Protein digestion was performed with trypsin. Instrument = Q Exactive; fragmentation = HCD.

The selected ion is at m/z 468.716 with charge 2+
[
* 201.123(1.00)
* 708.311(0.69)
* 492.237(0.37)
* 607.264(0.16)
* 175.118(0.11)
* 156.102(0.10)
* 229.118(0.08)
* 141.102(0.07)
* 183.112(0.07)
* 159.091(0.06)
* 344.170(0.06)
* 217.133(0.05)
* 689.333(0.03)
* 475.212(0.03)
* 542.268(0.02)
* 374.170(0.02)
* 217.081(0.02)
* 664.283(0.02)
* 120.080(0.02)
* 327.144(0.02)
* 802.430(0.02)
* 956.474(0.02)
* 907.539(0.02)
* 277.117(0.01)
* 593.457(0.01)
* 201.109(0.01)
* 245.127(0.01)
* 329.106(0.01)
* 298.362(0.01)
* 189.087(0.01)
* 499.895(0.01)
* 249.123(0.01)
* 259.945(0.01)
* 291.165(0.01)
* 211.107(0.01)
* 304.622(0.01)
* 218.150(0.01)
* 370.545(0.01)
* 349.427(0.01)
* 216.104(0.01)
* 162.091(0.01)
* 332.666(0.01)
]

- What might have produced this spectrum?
  DITDMWR
ID confidence: 0.98

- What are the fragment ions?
  159.091: imm W, 175.118: y1, 189.087: int TD-CO, 201.123: a2, 211.107: b2-H2O, 217.081: int TD, 229.118: b2, 344.170: y2-NH3, 475.212: y3-NH3, 492.237: y3, 607.264: y4, 708.311: y5

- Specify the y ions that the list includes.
  y1, y3, y4 and y5.

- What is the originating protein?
  Ribulose bisphosphate carboxylase (cbbM, H9ZYN0), residues 144 to 150.

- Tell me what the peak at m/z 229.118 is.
  The signal at m/z 229.118 corresponds to b2, namely the first 2 residues (DI), charge 1+.

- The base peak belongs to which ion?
  m/z 201.123: a2, the first 2 residues (DI), charge 1+, minus CO.